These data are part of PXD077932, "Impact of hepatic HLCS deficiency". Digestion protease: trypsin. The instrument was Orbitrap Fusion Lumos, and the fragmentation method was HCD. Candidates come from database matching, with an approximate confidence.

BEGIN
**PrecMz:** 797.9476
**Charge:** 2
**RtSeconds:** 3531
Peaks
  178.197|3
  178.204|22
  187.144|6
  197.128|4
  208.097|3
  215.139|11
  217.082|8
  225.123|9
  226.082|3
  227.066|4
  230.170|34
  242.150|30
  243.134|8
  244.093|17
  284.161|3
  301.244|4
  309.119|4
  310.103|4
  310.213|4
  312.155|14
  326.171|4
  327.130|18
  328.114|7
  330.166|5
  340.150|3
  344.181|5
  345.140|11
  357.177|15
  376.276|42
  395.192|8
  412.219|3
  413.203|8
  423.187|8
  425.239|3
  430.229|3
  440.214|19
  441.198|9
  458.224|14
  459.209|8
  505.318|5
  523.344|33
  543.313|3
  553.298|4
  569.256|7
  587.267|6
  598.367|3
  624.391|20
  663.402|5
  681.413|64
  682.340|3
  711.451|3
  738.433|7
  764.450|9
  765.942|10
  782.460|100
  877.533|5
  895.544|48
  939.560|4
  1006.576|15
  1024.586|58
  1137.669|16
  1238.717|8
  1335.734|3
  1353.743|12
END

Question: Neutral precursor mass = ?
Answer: 1593.881 Da, obtained as 2 × (m/z − 1.00728).

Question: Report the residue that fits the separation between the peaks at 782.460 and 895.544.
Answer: Between the peaks lies a gap of 113.084, matching leucine or isoleucine (L/I), for which the residue mass is 113.084.

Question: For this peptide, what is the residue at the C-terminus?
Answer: Lysine, i.e. K.

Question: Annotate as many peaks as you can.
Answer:
- y(5), 782.460
- y(4), 681.413
- y(7), 1024.586
- y(6), 895.544
- y(1), 376.276
- cleaved tag, 230.170
- y(2), 523.344
- b(2), 242.150
- y(3), 624.391
- b(4)-H2O, 440.214
- internal QDT-H2O, 327.130
- internal QD, 244.093
- y(8), 1137.669
- y(7)-H2O, 1006.576
- b(3), 357.177
- internal DTI-H2O, 312.155
- b(4), 458.224
- y(10), 1353.743
- internal TI, 215.139
- internal QDT, 345.140
- b(2)-NH3, 225.123
- y(5)-H2O, 764.450
- b(4)-NH3, 441.198
- internal DTIE, 459.209
- internal IE, 243.134
- internal DT, 217.082
- y(9), 1238.717
- internal TI-CO, 187.144
- y(6)-H2O, 877.533
- internal TIE, 344.181
- y(4)-H2O, 663.402
- internal DTI, 330.166
- internal TIE-H2O, 326.171
- b(5)-H2O, 553.298
- internal TI-H2O, 197.128
- b(3)-NH3, 340.150
- y(10)-H2O, 1335.734
- b(6)-H2O, 682.340
- a(4), 430.229

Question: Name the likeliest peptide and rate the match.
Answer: IQDTIEITGTFK[+229.1629] (prob. 99%)

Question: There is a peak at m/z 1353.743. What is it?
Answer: The ion y(10) accounts for m/z 1353.743: the last 10 residues (DTIEITGTFK), charge 1+.

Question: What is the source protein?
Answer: Long-chain fatty acid transport protein 2 (Slc27a2, O35488), residues 561 to 572.

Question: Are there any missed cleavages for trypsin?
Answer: Count: 0.

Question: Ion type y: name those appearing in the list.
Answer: y1, y2, y3, y4, y5, y6, y7, y8, y9 and y10.